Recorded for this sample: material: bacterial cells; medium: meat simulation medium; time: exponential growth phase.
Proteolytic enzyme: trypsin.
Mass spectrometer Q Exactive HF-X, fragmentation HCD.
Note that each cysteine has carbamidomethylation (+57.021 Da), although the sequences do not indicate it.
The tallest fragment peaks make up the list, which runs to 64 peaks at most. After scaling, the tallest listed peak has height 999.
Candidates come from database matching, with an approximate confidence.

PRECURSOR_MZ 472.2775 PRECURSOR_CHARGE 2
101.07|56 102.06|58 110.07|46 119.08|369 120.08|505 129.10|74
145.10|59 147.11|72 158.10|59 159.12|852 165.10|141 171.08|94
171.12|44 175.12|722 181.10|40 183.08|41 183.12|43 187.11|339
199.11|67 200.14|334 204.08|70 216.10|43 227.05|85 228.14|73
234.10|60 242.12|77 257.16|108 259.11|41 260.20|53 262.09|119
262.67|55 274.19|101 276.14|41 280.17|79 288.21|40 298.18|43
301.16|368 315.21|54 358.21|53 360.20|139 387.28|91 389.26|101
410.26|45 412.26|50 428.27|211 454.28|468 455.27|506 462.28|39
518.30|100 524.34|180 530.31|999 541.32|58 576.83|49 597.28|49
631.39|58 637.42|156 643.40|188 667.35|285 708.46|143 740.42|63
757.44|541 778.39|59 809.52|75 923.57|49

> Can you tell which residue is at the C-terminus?
R, arginine.

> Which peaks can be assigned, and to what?
- 175.12: y1 +R
- 360.20: y3 +AN
- 530.31: y5 +GI
- 643.40: y6 +I
- 757.44: y7 +N
- 187.11: b2 +SV
- 301.16: b3 +N
- 158.10: y1-NH3
- 740.42: y7-NH3
- 159.12: a2
- 171.12: internal IG
- 200.14: internal NI-CO
- 228.14: internal NI

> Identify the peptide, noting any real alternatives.
1) SVNIGIANR (99%)

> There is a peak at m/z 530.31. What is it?
The m/z 530.31 peak is y5, meaning the last 5 residues (GIANR), charge 1+.

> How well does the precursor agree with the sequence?
+16.7 ppm, based on a calculated m/z of 472.2696.